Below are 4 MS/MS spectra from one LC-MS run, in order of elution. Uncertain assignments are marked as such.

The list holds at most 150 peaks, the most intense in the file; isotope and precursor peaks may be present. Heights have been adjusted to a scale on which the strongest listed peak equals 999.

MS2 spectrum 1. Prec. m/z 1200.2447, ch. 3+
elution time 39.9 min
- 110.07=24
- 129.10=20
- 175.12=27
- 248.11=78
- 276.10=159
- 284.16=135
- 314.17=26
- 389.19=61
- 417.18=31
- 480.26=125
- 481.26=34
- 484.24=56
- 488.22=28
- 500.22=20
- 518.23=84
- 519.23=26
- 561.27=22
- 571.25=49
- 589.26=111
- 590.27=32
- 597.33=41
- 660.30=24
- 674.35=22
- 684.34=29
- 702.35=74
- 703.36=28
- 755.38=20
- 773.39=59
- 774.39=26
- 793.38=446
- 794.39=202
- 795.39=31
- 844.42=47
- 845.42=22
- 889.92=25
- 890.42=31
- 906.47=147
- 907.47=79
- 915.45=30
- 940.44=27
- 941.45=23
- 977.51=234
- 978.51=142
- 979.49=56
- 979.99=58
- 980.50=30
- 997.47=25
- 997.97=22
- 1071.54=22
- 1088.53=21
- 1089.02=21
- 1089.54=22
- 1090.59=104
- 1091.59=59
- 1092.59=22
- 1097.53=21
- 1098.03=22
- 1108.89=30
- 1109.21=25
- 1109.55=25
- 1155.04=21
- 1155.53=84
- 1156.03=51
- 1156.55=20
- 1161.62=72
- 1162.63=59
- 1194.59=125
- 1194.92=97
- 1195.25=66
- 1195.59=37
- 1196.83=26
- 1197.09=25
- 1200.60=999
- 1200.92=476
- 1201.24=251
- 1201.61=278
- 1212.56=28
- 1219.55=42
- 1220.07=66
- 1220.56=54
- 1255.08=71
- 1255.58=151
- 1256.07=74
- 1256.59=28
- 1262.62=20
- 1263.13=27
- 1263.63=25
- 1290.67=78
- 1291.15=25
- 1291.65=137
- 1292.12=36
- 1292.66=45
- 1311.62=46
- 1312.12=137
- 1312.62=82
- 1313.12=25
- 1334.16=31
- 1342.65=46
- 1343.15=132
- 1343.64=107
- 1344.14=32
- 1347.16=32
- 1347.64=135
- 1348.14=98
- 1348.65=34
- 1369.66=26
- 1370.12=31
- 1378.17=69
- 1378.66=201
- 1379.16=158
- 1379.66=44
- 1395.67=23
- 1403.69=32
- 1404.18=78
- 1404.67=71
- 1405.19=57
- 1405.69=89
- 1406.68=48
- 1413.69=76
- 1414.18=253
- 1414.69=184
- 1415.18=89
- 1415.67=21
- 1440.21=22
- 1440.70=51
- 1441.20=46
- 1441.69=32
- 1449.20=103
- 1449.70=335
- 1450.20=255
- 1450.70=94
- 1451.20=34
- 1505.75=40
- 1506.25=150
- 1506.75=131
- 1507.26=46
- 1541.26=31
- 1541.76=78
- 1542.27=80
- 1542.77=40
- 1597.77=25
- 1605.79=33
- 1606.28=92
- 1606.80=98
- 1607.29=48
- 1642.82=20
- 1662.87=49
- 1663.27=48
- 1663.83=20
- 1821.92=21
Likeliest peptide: TC[Propionamide]IEALAAACGHTQSLHTNSLDEAIALPTDFSAR 75%
Observed mass: 3597.712 Da
Annotation:
ion	m/z
Imm-H	110.07
y1	175.12
a2	248.11
b2	276.10
internal-IEA	314.17
b3	389.19
internal-C[Propionamide]IE	417.18
y4	480.26
y4 13C	481.26
internal-C[Propionamide]IEA	488.22
b4-H2O	500.22
b4	518.23
b4 13C	519.23
a5	561.27
b5-H2O	571.25
b5	589.26
b5 13C	590.27
a6	674.35
b6-H2O	684.34
b6	702.35
b6 13C	703.36
b7-H2O	755.38
b7	773.39
b7 13C	774.39
y7	793.38
y7 13C	794.39
y7 13C2	795.39
b8	844.42
b8 13C	845.42
b17++	889.92
b17++ 13C	890.42
y8	906.47
y8 13C	907.47
b9	915.45
b18++	940.44
y9	977.51
y9 13C	978.51
y18++	979.49
y18++ 13C	979.99
b19++	997.47
b19++ 13C	997.97
b21-H2O++	1088.53
b21-H2O++ 13C	1089.02
y10	1090.59
y10 13C	1091.59
y10 13C2	1092.59
b21++	1097.53
b21++ 13C	1098.03
b22++	1155.04
y11	1161.62
y11 13C	1162.63
precursor-NH3+++	1194.59
precursor-NH3+++ 13C	1194.92
precursor-NH3+++ 13C2	1195.25
precursor-NH3+++ 13C3	1195.59
b12	1212.56
b23++	1219.55
b24++	1255.08
b24++ 13C	1255.58
y23++	1262.62
y12	1290.67
y24++	1291.15
b25++	1311.62
b25++ 13C	1312.12
b25++ 13C2	1312.62
b25++ 13C3	1313.12
y25++	1342.65
y25++ 13C	1343.15
y25++ 13C2	1343.64
y25++ 13C3	1344.14
b26++	1347.16
y26-NH3++	1369.66
y26++	1378.17
y26++ 13C	1378.66
y26++ 13C2	1379.16
y26++ 13C3	1379.66
b27++	1403.69
b27++ 13C	1404.18
y27++	1413.69
y28-H2O++	1440.21
y28-NH3++	1440.70
y28-NH3++ 13C	1441.20
y28-NH3++ 13C2	1441.69
y28++	1449.20
y28++ 13C	1449.70
y28++ 13C2	1450.20
y28++ 13C3	1450.70
y29++	1505.75
y30++	1541.26
y30++ 13C	1541.76
y30++ 13C2	1542.27
y30++ 13C3	1542.77
y15	1605.79

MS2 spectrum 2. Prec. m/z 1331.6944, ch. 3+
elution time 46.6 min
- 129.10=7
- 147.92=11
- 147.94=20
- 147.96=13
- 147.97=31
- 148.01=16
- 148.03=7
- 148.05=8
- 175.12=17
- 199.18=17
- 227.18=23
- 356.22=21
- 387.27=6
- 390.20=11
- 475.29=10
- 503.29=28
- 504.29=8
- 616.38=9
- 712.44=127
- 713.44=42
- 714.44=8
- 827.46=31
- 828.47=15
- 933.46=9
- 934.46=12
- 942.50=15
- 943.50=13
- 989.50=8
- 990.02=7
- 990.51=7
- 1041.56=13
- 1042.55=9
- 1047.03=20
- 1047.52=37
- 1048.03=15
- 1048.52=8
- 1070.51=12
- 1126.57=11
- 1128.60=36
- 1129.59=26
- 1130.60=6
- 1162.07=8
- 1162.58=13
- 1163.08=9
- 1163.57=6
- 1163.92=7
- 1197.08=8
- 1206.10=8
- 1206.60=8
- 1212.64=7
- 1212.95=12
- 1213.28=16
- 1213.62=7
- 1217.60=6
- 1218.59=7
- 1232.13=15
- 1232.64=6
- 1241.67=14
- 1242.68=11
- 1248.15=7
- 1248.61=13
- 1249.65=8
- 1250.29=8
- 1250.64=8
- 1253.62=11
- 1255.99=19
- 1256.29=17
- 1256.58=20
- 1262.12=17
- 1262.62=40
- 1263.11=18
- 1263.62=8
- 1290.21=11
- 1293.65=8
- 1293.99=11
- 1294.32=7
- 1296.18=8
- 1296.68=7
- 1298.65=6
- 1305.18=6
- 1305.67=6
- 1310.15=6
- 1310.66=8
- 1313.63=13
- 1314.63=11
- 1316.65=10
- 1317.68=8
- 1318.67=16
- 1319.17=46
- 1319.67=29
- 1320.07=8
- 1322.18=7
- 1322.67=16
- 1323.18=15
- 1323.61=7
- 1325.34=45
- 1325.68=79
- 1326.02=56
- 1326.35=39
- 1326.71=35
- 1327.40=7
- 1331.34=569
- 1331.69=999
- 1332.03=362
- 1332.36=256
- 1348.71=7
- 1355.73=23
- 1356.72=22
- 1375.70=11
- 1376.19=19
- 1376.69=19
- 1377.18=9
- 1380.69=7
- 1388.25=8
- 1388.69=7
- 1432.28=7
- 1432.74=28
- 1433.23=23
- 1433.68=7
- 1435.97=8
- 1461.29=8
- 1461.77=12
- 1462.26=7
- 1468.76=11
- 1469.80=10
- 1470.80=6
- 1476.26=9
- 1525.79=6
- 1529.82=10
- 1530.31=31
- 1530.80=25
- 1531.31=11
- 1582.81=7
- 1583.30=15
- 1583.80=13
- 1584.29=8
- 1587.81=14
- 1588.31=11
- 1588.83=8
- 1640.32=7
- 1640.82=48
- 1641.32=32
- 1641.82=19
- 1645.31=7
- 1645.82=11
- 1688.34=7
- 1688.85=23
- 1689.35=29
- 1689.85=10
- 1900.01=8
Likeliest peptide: ILEFISDDHFLAKRYEDTESLIN[Deamidated]LSVDDPVELVR via the M+1 peak 90%
Observed mass: 3992.061 Da (M+1 peak)
Annotation:
ion	m/z
y1	175.12
a2	199.18
b2	227.18
b3	356.22
y3	387.27
internal-LEF	390.20
b4	503.29
b4 13C	504.29
b5	616.38
y6	712.44
y6 13C	713.44
y6 13C2	714.44
y7	827.46
y7 13C	828.47
b8	933.46
b8 13C	934.46
y8	942.50
y8 13C	943.50
b16++	989.50
y9	1041.56
b17++	1047.03
b17++ 13C	1047.52
b17++ 13C2	1048.03
b9	1070.51
y10	1128.60
y10 13C	1129.59
y10 13C2	1130.60
b19++	1162.07
b19++ 13C	1162.58
b19++ 13C2	1163.08
b20-NH3++	1197.08
y31+++	1212.95
y31+++ 13C	1213.28
y31+++ 13C2	1213.62
b10	1217.60
y21++	1232.13
y11	1241.67
y11 13C	1242.68
b21-NH3++	1253.62
b21++	1262.12
b21++ 13C	1262.62
b21++ 13C2	1263.11
b21++ 13C3	1263.62
y33+++	1293.65
y33+++ 13C	1293.99
y33+++ 13C2	1294.32
y22++	1296.18
y22++ 13C	1296.68
b22-NH3++	1310.15
b22-NH3++ 13C	1310.66
b22++	1318.67
b22++ 13C	1319.17
b22++ 13C2	1319.67
y23-H2O++	1322.67
precursor-H2O+++	1325.34
precursor-H2O+++ 13C	1325.68
precursor-H2O+++ 13C2	1326.02
precursor-H2O+++ 13C3	1326.35
y12	1356.72
y24++	1388.25
b24++	1432.74
b24++ 13C	1433.23
y25++	1461.77
y25++ 13C	1462.26
y13	1469.80
y13 13C	1470.80
b25++	1476.26
b26++	1525.79
b13	1529.82
y26++	1530.31
y26++ 13C	1530.80
y26++ 13C2	1531.31
b27++	1583.30
b27++ 13C	1583.80
b27++ 13C2	1584.29
y27++	1587.81
y27++ 13C	1588.31
y27++ 13C2	1588.83
b28++	1640.82
b28++ 13C	1641.32
b28++ 13C2	1641.82
y28++	1645.31
y28++ 13C	1645.82
y29++	1688.85
y29++ 13C	1689.35
y29++ 13C2	1689.85
y17	1900.01

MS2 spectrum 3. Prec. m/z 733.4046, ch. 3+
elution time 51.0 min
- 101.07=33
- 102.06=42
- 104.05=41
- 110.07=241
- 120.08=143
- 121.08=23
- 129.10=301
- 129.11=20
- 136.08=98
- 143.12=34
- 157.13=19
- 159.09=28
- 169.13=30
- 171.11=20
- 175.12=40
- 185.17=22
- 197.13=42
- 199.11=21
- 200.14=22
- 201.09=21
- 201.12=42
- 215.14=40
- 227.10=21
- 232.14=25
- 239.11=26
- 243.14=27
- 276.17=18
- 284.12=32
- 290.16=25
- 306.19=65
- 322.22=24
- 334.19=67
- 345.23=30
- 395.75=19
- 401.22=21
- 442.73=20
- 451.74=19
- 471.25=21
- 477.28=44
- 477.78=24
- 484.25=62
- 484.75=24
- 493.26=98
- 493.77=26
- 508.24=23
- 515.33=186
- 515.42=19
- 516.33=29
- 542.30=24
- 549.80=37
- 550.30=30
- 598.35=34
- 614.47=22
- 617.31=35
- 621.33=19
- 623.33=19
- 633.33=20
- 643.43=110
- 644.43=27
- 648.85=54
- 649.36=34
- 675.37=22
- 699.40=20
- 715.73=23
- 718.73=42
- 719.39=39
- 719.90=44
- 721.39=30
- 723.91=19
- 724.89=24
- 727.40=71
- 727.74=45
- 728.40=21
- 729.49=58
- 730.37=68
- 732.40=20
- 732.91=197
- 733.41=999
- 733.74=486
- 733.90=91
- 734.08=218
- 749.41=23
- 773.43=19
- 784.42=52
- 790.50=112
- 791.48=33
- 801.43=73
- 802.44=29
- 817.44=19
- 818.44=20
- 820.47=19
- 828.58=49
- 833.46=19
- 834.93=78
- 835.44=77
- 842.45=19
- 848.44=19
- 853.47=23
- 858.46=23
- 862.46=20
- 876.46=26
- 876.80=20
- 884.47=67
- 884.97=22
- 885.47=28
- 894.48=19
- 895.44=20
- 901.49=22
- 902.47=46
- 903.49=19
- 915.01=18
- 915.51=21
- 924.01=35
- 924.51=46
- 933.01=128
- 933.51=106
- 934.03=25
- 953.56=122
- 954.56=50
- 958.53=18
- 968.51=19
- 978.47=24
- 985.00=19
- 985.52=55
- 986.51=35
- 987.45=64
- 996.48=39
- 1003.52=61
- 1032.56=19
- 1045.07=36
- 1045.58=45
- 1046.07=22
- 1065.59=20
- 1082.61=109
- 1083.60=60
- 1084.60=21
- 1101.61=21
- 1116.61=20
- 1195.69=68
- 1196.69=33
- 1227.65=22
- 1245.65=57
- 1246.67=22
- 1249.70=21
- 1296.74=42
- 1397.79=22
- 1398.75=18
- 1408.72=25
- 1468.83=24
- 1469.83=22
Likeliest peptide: HTLPE[Dehydrated]GLATTLEYFKGILGR 55%; or HT[Dehydrated]LPEGLATTLEYFKGILGR 20%
Same sequence; the site is what is uncertain.
Observed mass: 2197.192 Da
Annotation for the leading candidate:
ion	m/z
Imm-E	102.06
Imm-H	110.07
Imm-F	120.08
Imm-F 13C	121.08
Imm-R	129.11
Imm-Y	136.08
internal-GL-CO	143.12
internal-GL	171.11
y1	175.12
internal-TL-H2O	197.13
internal-TL	215.14
y2	232.14
b2	239.11
internal-LE	243.14
internal-FK	276.17
y6++	322.22
b3-H2O	334.19
y3	345.23
y7++	395.75
b8++	401.22
b9-H2O++	442.73
b9++	451.74
y8++	477.28
y8++ 13C	477.78
b10-H2O++	493.26
b10-H2O++ 13C	493.77
y5	515.33
y5 13C	516.33
b11-H2O++	549.80
b11-H2O++ 13C	550.30
y10++	598.35
b6	617.31
b12++	623.33
y6	643.43
y6 13C	644.43
y12++	699.40
precursor-H2O+++	727.40
precursor+++	733.41
precursor+++ 13C	733.74
precursor+++ 13C2	734.08
y7	790.50
b8	801.43
b15++	842.45
b9-H2O	884.47
b9-H2O 13C	885.47
b9	902.47
y17-H2O++	915.01
y17-H2O++ 13C	915.51
y17++	924.01
y17++ 13C	924.51
y8	953.56
y8 13C	954.56
b10-H2O	985.52
b10-H2O 13C	986.51
b10	1003.52
y9-NH3	1065.59
y9	1082.61
y9 13C	1083.60
y9 13C2	1084.60
b11	1116.61
y10	1195.69
y10 13C	1196.69
b12-H2O	1227.65
b12	1245.65
b12 13C	1246.67
y11	1296.74
y12	1397.79
b13	1408.72
y13	1468.83
y13 13C	1469.83

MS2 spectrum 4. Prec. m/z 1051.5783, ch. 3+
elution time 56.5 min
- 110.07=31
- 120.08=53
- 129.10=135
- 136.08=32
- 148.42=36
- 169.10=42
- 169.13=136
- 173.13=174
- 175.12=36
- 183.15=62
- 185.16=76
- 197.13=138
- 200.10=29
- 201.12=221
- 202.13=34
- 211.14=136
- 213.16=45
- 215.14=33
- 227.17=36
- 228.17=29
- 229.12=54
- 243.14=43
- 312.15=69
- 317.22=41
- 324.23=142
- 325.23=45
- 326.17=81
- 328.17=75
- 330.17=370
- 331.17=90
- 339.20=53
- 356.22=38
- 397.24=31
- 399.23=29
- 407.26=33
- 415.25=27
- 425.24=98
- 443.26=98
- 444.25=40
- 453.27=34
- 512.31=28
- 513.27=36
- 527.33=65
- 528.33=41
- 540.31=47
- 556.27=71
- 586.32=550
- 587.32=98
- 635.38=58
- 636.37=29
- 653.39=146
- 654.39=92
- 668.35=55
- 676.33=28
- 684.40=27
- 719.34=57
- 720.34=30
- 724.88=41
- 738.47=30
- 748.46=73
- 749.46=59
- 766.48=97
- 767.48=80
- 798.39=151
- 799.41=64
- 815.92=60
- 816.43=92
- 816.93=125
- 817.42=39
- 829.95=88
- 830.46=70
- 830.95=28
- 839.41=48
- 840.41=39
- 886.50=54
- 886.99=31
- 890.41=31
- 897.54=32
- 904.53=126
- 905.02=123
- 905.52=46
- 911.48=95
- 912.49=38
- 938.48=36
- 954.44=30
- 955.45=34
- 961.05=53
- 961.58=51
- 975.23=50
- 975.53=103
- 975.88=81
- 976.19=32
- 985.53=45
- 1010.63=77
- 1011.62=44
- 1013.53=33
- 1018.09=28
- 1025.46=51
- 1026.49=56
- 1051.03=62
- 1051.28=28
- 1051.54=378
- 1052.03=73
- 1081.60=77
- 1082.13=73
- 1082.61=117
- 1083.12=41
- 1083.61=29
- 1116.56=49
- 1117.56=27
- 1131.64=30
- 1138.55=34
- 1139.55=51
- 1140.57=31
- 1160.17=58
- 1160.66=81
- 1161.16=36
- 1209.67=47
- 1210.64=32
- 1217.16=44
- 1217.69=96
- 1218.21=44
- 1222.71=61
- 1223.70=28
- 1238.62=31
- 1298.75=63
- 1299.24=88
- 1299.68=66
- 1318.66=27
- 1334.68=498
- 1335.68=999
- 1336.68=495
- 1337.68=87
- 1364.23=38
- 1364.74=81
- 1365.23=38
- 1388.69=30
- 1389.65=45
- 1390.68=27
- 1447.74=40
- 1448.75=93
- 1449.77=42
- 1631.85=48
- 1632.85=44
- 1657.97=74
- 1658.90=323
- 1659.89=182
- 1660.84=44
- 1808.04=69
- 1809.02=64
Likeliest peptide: IDPVMYNGVEIIPLQFLKAVLPDPGDLGK via the M+1 peak 80%; or IDPVMYN[Deamidated]GVEIIPLQFLKAVLPDPGDLGK 20%
Either deamidation, or the instrument picked a heavier isotope.
Observed mass: 3151.713 Da (M+1 peak)
Annotation for the leading candidate:
ion	m/z
Imm-F	120.08
y1-H2O	129.10
Imm-Y	136.08
a2	201.12
a2 13C	202.13
b2	229.12
internal-DPV	312.15
y3	317.22
internal-IIP	324.23
internal-IIP 13C	325.23
b3	326.17
internal-PVM	328.17
internal-PLQ	339.20
internal-EII	356.22
a4	397.24
internal-GVEI	399.23
b4	425.24
b5	556.27
y6	586.32
y6 13C	587.32
b6	719.34
b6 13C	720.34
y8	798.39
b8	890.41
y17++	904.53
y9	911.48
y9 13C	912.49
y18++	961.05
y11	1081.60
y20++	1082.13
y21++	1131.64
y22++	1160.17
y22++ 13C	1160.66
y22++ 13C2	1161.16
y12	1209.67
b22-H2O++	1217.16
b22-NH3++	1217.69
b22-NH3++ 13C	1218.21
y24++	1298.75
y24++ 13C	1299.24
y25++	1364.23
y25++ 13C	1364.74
y25++ 13C2	1365.23
y17	1808.04

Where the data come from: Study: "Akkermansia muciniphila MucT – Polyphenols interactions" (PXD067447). Species: Akkermansia muciniphila ATCC BAA-835. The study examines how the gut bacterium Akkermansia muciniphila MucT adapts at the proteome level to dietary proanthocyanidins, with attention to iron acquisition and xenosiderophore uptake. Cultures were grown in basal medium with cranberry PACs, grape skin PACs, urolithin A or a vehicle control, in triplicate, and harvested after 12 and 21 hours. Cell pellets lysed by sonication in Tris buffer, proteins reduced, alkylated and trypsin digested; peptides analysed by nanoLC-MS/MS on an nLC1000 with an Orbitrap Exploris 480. Proteolytic enzyme: trypsin. Precursors were fragmented using HCD; instrument: Orbitrap Exploris 480.